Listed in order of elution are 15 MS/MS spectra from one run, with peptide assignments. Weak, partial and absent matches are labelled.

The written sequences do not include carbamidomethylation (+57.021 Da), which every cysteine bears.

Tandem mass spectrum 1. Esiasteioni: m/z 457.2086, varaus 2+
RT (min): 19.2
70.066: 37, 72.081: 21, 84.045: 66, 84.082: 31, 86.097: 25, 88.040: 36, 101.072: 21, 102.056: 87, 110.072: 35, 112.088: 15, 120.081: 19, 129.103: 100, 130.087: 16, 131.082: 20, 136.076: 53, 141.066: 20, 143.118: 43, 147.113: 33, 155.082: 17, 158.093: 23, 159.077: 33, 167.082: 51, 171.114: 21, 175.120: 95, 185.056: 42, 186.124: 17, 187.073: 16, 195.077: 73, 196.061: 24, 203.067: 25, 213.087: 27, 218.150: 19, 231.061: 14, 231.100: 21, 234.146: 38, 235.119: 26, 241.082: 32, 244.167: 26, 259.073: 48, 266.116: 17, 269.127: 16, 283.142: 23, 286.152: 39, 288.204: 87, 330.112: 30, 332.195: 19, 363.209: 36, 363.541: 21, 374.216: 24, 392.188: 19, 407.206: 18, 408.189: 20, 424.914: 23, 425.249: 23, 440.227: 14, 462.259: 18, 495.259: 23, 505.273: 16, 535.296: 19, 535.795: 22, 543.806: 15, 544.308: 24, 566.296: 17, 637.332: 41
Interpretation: EM(ox)AAYNAK (99%)
Assigned peaks:
129.103  y1-H2O
102.056  a1
84.045  E-H2O immonium
136.076  Y immonium
259.073  b2-H2O
637.332  y6
147.113  y1
84.082  K-NH3 immonium
330.112  b3-H2O
213.087  b2-CH4SO
495.259  y4
332.195  y3
218.150  y2
566.296  y5
130.087  y1-NH3

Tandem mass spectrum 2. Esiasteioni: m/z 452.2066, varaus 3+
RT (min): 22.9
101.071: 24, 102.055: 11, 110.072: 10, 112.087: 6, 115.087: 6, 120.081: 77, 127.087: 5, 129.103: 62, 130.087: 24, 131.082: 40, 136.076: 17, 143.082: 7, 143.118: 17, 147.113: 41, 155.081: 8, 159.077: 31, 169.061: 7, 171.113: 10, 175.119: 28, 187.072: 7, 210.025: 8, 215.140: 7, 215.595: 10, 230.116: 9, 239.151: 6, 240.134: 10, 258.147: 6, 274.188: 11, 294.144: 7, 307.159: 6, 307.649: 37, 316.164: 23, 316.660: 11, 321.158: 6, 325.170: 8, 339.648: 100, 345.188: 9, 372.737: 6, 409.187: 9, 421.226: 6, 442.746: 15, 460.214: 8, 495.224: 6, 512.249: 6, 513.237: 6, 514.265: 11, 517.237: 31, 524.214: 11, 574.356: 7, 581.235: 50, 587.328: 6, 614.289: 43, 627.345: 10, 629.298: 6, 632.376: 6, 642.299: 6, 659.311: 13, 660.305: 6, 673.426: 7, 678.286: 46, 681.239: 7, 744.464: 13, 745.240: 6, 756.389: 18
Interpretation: QKEGSFPGDM(ox)SR (90%)
Assigned peaks:
339.648  y6²⁺
120.081  b2-H2O²⁺
581.235  y5
678.286  y6
614.289  y6-CH4SO
307.649  y6-CH4SO²⁺
517.237  y5-CH4SO
175.119  y1
101.071  a1
659.311  b6-H2O
524.214  y4
102.055  E immonium
240.134  b2-NH3
409.187  y3
345.188  y3-CH4SO
460.214  y4-CH4SO
512.249  b5-H2O
239.151  b2-H2O
112.087  R-NH3 immonium
660.305  b6-NH3

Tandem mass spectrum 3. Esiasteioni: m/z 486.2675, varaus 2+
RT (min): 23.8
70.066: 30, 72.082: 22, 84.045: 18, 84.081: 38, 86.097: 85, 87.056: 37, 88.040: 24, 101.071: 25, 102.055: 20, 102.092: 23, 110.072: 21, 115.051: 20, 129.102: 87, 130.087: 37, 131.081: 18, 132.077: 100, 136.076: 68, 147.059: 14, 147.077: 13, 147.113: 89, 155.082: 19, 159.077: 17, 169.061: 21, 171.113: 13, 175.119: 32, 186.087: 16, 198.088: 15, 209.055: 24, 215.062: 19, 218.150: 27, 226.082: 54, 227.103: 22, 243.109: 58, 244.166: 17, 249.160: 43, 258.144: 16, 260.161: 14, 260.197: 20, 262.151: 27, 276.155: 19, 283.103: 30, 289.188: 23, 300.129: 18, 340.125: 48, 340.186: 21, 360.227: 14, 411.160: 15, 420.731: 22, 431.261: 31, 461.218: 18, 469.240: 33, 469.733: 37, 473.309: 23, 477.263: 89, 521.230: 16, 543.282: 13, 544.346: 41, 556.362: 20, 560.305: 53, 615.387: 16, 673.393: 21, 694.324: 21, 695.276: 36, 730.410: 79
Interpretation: NAGRGGARGR (45%) or GAGGGGARGRR (15%) or EPALDNLAK at M+1 (10%)
Assigned peaks, assuming the first:
477.263  prec-H2O²⁺
243.109  b3
226.082  b3-NH3
87.056  a1
175.119  y1
420.731  y9-NH3²⁺
169.061  b2-NH3
186.087  b2
Probable co-eluting peptide: NQGIEAAAAK [z=2] - y1 147.113, y2 218.150, y3 289.188, b3 300.129, y4 360.227, y5 431.261, y6 560.305, y8 730.410

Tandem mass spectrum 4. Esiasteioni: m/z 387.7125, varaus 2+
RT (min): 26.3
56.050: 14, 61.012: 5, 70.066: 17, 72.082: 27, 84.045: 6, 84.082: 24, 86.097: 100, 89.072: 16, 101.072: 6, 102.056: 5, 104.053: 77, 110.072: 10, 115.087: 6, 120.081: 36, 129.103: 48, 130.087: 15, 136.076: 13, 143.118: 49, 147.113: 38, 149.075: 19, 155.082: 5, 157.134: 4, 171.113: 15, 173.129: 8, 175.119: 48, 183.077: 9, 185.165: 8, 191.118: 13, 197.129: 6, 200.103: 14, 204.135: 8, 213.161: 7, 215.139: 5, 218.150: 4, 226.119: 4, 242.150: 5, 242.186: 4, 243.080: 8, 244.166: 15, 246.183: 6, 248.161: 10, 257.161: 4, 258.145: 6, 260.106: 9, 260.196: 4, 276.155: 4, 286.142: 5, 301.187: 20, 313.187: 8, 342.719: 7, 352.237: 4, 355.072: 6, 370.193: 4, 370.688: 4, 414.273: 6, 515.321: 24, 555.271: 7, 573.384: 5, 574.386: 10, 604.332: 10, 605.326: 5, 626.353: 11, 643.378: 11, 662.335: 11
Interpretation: MQTLGPK (99%)
Assigned peaks:
86.097  L/I immonium
104.053  M immonium
129.103  y1-H2O
147.113  y1
84.082  K-NH3 immonium
515.321  y5
301.187  y3
70.066  P immonium
244.166  y2
130.087  y1-NH3
643.378  y6
626.353  y6-NH3
260.106  b2
313.187  y6-H2O²⁺
243.080  b2-NH3
414.273  y4
84.045  Q-NH3 immonium
101.072  Q immonium

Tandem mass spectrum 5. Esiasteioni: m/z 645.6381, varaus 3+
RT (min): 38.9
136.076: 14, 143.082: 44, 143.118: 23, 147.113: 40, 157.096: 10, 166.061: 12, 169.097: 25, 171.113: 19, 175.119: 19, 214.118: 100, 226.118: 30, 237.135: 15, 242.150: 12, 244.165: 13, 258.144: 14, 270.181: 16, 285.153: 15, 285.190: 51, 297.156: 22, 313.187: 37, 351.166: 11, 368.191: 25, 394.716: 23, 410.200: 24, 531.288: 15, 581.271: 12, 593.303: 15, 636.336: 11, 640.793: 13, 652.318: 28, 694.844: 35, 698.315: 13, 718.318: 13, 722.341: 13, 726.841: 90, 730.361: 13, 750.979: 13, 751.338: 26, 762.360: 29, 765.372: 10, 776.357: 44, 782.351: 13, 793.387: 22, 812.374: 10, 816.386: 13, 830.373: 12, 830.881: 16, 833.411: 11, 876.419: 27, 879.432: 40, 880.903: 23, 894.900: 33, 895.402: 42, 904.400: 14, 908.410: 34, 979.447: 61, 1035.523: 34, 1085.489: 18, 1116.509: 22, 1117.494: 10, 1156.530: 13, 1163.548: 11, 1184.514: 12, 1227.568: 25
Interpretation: SRGFGFVSYDNRDSAEK (90%)
Assigned peaks:
895.402  b16²⁺ 13C
147.113  y1
894.900  b16²⁺
652.318  b6
751.338  b13²⁺
410.200  y7²⁺
1116.509  b10
830.881  b15²⁺ 13C
258.144  y2-H2O
136.076  Y immonium
830.373  b15²⁺
1184.514  y10

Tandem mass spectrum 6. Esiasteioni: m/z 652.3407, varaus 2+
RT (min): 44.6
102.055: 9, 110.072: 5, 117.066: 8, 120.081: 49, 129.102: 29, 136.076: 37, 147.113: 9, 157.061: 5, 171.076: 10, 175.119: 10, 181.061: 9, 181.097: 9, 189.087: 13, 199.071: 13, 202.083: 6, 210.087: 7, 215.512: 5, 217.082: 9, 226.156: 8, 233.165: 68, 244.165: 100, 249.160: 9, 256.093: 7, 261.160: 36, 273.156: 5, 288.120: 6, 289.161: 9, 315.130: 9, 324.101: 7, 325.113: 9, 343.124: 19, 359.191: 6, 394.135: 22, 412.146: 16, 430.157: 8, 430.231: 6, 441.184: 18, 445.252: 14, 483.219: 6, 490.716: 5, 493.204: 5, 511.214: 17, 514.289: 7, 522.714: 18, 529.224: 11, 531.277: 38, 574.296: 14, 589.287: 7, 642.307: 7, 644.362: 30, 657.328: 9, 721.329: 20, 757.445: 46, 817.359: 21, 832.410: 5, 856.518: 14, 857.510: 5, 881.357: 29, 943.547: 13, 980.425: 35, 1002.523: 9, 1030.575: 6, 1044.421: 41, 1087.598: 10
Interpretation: ESGSSVLITADPK (99%)
Assigned peaks:
244.165  y2
757.445  y7
531.277  y5
644.362  y6
129.102  y1-H2O
343.124  b4-H2O
856.518  y8
943.547  y9
199.071  b2-H2O
189.087  a2
529.224  b6-H2O
1087.598  y11
147.113  y1
102.055  a1
217.082  b2
430.157  b5-H2O
226.156  y2-H2O
642.307  b7-H2O
256.093  b3-H2O
430.231  y4
359.191  y3
288.120  int. TAD
1030.575  y10
Probable co-eluting peptide: FLYCM(ox)EGVNR [z=2] - y1 175.119, b2 261.160, y2 289.161, y4 445.252, y5 574.296, y6 721.329, y7 881.357, y8 1044.421

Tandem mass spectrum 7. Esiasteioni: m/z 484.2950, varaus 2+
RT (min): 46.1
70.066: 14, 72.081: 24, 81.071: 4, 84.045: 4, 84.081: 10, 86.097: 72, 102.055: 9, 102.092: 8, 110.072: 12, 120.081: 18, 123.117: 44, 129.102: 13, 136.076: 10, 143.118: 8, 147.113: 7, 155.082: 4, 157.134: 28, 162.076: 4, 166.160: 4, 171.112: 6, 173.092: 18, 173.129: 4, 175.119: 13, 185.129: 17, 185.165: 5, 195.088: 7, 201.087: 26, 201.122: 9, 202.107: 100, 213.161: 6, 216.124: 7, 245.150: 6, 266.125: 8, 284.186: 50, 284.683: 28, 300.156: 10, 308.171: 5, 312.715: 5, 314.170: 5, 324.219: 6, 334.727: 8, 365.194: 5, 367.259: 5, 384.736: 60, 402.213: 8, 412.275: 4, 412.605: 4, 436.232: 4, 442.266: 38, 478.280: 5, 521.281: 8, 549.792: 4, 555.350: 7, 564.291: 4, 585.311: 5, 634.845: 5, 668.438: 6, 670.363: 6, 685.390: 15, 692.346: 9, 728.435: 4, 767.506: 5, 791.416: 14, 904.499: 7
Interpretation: AEVLLPPTK (99%)
Assigned peaks:
86.097  L/I immonium
442.266  y4
201.087  b2
72.081  V immonium
173.092  a2
70.066  P immonium
129.102  y1-H2O
84.081  K-NH3 immonium
300.156  b3
102.055  E immonium
147.113  y1
555.350  y5
668.438  y6
767.506  y7
84.045  E-H2O immonium
Probable co-eluting peptide: LAVAGHLVQQNFR [z=3] - y1 175.119, b2 185.129, y3 436.232, y4 564.291, y5 692.346, y6 791.416, y7 904.499

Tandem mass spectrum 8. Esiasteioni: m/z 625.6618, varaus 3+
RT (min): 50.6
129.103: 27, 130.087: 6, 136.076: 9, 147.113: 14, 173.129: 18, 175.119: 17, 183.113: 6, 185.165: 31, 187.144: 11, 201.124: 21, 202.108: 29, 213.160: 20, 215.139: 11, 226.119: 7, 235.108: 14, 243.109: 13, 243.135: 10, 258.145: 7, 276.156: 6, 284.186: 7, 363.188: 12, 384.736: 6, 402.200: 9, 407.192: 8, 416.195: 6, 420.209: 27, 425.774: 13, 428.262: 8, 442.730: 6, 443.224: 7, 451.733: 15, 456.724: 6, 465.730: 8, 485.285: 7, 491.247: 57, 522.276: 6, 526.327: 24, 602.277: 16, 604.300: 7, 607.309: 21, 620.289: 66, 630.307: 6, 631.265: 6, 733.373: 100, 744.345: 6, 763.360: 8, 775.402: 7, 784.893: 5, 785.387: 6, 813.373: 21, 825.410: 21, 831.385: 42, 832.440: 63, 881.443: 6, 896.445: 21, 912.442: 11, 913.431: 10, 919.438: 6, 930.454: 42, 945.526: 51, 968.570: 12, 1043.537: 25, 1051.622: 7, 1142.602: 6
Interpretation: LSADKDNSVLVLEAGSEK (99%)
Assigned peaks:
733.373  y7
620.289  y6
832.440  y8
491.247  y5
945.526  y9
930.454  b9
831.385  b8
185.165  int. VL-CO
420.209  y4
129.103  y1-H2O
1043.537  b10
201.124  b2
813.373  b8-H2O
213.160  int. VL
173.129  a2
602.277  y6-H2O
147.113  y1
363.188  y3
215.139  int. LE-CO
912.442  b9-H2O
243.135  int. LE
913.431  b9-NH3
402.200  y4-H2O
465.730  b9²⁺
407.192  b8-H2O²⁺
258.145  b5²⁺
1142.602  b11
416.195  b8²⁺
276.156  y2
183.113  b2-H2O
630.307  b6
130.087  y1-NH3
522.276  b10²⁺
456.724  b9-H2O²⁺
881.443  y17²⁺

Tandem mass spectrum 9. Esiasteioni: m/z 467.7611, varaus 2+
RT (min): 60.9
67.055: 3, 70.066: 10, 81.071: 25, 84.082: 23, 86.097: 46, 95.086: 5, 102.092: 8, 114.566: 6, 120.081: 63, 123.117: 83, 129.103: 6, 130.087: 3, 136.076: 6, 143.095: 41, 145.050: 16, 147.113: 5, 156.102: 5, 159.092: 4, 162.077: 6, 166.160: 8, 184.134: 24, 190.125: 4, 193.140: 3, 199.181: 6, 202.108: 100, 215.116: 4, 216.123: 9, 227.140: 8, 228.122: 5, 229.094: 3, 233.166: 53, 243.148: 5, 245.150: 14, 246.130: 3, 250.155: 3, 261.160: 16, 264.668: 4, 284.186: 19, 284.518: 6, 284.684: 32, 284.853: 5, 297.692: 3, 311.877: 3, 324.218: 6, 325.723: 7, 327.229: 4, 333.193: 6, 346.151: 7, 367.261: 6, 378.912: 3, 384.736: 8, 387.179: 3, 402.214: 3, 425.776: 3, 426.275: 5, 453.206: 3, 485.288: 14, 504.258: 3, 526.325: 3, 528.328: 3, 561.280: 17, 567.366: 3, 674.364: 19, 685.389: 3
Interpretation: FLIGGNWK (99%)
Assigned peaks:
120.081  F immonium
233.166  a2
86.097  L/I immonium
84.082  K-NH3 immonium
674.364  y6
561.280  y5
261.160  b2
333.193  y2
129.103  y1-H2O
243.148  b2-H2O
147.113  y1
159.092  W immonium
229.094  int. GGN
130.087  y1-NH3
504.258  y4

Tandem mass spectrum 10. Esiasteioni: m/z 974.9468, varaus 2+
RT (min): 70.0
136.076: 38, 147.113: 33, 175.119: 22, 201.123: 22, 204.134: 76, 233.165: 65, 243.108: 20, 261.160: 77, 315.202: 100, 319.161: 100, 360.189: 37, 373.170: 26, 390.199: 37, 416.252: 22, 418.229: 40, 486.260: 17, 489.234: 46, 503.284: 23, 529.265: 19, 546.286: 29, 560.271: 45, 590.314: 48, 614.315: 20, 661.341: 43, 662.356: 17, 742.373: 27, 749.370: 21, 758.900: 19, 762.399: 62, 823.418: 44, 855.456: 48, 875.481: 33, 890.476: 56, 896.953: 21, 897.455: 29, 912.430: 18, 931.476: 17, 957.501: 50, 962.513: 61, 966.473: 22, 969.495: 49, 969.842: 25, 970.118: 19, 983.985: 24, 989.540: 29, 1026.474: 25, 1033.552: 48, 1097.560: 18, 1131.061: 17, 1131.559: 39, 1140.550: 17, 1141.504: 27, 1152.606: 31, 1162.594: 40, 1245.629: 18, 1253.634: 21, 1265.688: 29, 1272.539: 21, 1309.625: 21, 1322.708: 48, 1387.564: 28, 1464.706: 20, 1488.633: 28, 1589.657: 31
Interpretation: FIVTTDMDNYNFQNAR (99%)
Assigned peaks:
261.160  b2
233.165  a2
136.076  Y immonium
1589.657  y13
1488.633  y12
1387.564  y11
1141.504  y9
1026.474  y8
175.119  y1
749.370  y6
1272.539  y10
912.430  y7
Probable co-eluting peptide: KEDLQQINQQFNQM(ox)EASLTASLNEK [z=3] - y1 147.113, b3 373.170, y3 390.199, y4 503.284, y5 590.314, b5 614.315, b6 742.373, y7 762.399, b7 855.456, y8 875.481, y9 962.513, b8 969.495, y10 1033.552, b9 1097.560, y11 1162.594, y12 1309.625

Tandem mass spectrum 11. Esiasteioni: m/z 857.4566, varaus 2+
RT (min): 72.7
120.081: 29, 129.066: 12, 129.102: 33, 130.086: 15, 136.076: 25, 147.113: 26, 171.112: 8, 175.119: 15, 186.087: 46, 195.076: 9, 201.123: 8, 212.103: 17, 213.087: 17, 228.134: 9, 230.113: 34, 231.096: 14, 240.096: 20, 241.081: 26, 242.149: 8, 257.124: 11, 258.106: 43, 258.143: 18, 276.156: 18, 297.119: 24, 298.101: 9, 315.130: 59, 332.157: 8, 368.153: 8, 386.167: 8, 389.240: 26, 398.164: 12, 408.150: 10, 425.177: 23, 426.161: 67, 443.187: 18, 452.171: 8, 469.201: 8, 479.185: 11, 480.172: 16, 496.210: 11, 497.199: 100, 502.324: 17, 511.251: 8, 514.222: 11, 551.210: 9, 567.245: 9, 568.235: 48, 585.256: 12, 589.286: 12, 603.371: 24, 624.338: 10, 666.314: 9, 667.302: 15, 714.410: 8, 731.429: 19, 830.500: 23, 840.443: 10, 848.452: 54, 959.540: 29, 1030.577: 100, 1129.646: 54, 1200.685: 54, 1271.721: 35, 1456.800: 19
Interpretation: QEGQAAVAEVQTLLEK (99%)
Assigned peaks:
497.199  b5-NH3
1030.577  y9
426.161  b4-NH3
315.130  b3
848.452  prec-H2O²⁺
1129.646  y10
1200.685  y11
568.235  b6-NH3
186.087  int. GQ
258.106  b2
1271.721  y12
230.113  a2
129.102  y1-H2O
959.540  y8
147.113  y1
241.081  b2-NH3
389.240  y3
297.119  b3-H2O
603.371  y5
830.500  y7
425.177  b4-H2O
240.096  b2-H2O
1456.800  y14
731.429  y6
258.143  y2-H2O
276.156  y2
443.187  b4
502.324  y4
667.302  b7-NH3
130.086  y1-NH3
496.210  b5-H2O
257.124  int. GQA
514.222  b5
228.134  int. VQ
298.101  b3-NH3
666.314  b7-H2O
171.112  int. AV
242.149  int. AAV
386.167  int. EGQA
714.410  y6-NH3

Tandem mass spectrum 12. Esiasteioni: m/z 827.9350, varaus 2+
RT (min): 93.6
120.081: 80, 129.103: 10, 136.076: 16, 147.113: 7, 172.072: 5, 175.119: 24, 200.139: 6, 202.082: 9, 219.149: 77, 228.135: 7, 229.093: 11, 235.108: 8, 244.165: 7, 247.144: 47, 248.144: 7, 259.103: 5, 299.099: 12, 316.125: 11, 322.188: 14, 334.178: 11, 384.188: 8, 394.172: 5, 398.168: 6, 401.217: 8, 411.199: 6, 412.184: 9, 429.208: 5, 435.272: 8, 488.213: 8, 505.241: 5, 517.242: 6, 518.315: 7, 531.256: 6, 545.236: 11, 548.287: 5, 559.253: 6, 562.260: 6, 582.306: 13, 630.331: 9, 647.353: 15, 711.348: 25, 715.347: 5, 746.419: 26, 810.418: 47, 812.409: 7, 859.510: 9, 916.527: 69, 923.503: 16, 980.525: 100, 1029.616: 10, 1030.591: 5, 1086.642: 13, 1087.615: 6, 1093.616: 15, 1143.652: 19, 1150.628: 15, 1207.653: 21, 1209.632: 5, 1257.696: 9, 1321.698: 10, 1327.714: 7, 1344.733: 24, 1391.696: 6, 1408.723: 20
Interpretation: VFSNGGIGIVEM(ox)LFR (99%)
Assigned peaks:
980.525  y8
120.081  F immonium
219.149  a2
916.527  y8-CH4SO
810.418  y6
247.144  b2
746.419  y6-CH4SO
711.348  y5
1344.733  y13-CH4SO
175.119  y1
1207.653  y11
1408.723  y13
1143.652  y11-CH4SO
923.503  y7
1150.628  y10
647.353  y5-CH4SO
1093.616  y9
322.188  y2
582.306  y4
316.125  int. SNGG
545.236  b6-NH3
229.093  int. NGG
334.178  b3
1029.616  y9-CH4SO
1321.698  y12
859.510  y7-CH4SO
1257.696  y12-CH4SO
202.082  int. SN
235.108  int. FS
435.272  y3
488.213  b5-NH3
228.135  int. GGI
1391.696  y13-NH3
562.260  b6
172.072  int. NG
259.103  int. SNG
715.347  b8-NH3
505.241  b5

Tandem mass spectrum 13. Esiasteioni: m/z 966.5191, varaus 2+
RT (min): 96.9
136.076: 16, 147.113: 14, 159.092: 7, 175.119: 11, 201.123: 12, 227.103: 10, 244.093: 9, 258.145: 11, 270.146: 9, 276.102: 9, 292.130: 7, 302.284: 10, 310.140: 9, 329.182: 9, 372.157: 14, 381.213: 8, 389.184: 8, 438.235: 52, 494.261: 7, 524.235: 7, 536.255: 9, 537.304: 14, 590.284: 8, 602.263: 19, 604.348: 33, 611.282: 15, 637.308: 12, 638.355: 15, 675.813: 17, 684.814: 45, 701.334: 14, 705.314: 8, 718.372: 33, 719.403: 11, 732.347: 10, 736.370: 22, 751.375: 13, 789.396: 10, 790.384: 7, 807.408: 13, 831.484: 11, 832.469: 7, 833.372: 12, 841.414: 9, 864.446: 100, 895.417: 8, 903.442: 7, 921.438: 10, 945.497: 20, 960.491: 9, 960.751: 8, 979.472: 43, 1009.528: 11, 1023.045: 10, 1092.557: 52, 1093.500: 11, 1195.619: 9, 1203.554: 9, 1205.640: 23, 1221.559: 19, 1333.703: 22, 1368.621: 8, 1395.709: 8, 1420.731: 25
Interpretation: (pyro)-QGVLGVTVSIMLPHDPTGK (90%)
Assigned peaks:
438.235  b5
638.355  b7
147.113  y1
537.304  b6
751.375  y7
719.403  b8-H2O
258.145  int. GVT
1195.619  y11
381.213  b4

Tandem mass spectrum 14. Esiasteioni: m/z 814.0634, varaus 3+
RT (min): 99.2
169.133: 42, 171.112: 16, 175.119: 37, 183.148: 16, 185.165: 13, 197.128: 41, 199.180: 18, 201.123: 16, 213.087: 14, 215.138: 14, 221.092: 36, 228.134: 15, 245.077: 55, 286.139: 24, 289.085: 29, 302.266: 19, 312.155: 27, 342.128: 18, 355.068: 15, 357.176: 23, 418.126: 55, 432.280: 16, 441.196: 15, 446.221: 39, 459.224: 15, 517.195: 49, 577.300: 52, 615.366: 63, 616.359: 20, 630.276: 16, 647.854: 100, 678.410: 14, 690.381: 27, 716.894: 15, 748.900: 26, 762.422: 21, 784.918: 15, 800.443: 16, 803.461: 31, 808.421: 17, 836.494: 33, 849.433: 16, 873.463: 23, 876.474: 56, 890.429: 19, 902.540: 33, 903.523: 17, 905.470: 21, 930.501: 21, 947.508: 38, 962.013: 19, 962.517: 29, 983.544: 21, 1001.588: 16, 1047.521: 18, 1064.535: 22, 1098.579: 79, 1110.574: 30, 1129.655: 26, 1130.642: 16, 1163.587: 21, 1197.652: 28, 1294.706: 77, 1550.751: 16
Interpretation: GLDAVDGVYPDEVYANFPVMLR (90%)
Assigned peaks:
615.366  y5
876.474  y7
947.508  y8
175.119  y1
1110.574  y9
286.139  b3
357.176  b4
930.501  y8-NH3
762.422  y6
890.429  b9
342.128  int. PDE
171.112  b2
1550.751  y13
441.196  int. PDEV
Probable co-eluting peptide: YGLPVDFSAFVLATK [z=2] - b2 221.092, y4 432.280, y10 1098.579, y11 1197.652, y12 1294.706

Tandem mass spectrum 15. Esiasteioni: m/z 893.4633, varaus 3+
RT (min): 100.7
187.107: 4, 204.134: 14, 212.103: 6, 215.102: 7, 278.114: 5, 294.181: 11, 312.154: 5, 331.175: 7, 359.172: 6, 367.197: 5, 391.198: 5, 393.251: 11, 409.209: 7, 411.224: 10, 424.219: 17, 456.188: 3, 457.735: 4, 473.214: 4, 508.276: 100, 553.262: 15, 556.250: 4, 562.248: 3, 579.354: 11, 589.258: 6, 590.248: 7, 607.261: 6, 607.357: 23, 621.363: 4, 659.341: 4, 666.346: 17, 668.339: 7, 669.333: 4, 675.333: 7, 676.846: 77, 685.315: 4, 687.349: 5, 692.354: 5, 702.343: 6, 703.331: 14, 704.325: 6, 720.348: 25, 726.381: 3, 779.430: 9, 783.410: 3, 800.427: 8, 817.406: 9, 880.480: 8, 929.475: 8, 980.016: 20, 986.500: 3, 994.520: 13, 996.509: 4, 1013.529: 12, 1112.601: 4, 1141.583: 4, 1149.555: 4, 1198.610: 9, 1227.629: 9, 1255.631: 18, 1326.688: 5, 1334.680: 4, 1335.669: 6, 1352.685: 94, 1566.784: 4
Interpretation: LSEYNLPPVVDVPGGFNTLLEGYGK (99%)
Assigned peaks:
508.276  int. PPVVD
1352.685  y13
676.846  y13²⁺
980.016  y19²⁺
1255.631  y12
666.346  y6
424.219  y4
553.262  y5
204.134  y2
703.331  b6-NH3
994.520  y9
1013.529  b9
294.181  int. PPV
393.251  int. PPVV
411.224  int. PVVD
779.430  y7
1198.610  y11
817.406  b7
1227.629  b11
880.480  y8
668.339  y13-NH3²⁺
590.248  b5-NH3
215.102  int. VD
589.258  b5-H2O
702.343  b6-H2O
212.103  int. PGG
359.172  int. PGGF
1335.669  y13-NH3
1326.688  b12
367.197  y3
391.198  int. YNL
312.154  b3-H2O
278.114  int. YN
996.509  b9-NH3
473.214  int. PGGFN
1334.680  y13-H2O
187.107  y2-NH3
1566.784  y15
1141.583  y10
1112.601  b10
726.381  y14²⁺

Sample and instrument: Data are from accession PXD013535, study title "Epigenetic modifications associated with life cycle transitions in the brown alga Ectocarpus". The sample analysed here came from Ectocarpus siliculosus. Proteins were proteolysed with trypsin. For these measurements the instrument was Q Exactive HF-X and fragmentation was done by HCD.